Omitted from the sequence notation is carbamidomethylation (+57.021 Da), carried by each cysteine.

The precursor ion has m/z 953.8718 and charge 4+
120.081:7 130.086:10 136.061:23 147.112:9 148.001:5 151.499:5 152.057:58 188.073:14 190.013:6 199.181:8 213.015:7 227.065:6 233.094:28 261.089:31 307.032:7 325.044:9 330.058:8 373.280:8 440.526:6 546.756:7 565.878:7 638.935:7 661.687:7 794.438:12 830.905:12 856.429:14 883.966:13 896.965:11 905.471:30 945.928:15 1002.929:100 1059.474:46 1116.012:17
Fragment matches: no ion series assigned
Candidates, best first: no confident match
Measured neutral mass: 3811.458 Da

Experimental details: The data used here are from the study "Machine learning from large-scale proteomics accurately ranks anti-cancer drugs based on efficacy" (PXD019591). Sample organism: Homo sapiens. enzyme=trypsin. The mass spectrometer was Q Exactive Plus.